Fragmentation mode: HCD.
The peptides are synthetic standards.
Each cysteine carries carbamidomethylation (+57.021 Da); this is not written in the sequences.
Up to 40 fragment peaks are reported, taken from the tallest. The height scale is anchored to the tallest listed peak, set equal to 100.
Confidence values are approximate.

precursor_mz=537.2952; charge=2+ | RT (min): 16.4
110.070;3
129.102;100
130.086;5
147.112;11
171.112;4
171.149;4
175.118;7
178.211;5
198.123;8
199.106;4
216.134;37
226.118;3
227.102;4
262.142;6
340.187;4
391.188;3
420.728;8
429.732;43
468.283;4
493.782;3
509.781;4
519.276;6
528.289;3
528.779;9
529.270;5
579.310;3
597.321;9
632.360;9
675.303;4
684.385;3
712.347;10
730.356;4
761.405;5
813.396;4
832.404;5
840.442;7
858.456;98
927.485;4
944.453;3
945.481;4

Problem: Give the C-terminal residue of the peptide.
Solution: It is lysine (K).

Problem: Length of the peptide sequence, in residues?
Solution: The peptide is 9 residues long.

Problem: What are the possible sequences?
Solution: SKPELKEDK (secure)

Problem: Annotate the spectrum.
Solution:
129.102,y(1)-H2O
130.086,y(1)-NH3
147.112,y(1)
198.123,b(2)-H2O
199.106,b(2)-NH3
216.134,b(2)
227.102,int(PE)
262.142,y(2)
340.187,int(PEL)
391.188,y(3)
420.728,y(7)-H2O^2
429.732,y(7)^2
468.283,int(KPEL)
493.782,y(8)^2
519.276,y(4)
528.289,p-H2O^2
528.779,p-NH3^2
597.321,int(PELKE)
632.360,y(5)
712.347,int(PELKED)
761.405,y(6)
840.442,y(7)-H2O
858.456,y(7)
927.485,b(8)

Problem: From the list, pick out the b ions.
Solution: b2 and b8.

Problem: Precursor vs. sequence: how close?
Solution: Error -0.6 ppm vs. calculated m/z 537.2955.

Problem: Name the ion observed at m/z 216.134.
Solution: At m/z 216.134 the ion is b(2), which denotes the first 2 residues (SK), charge 1+.

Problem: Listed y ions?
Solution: y1, y2, y3, y4, y5, y6, y7 and y8.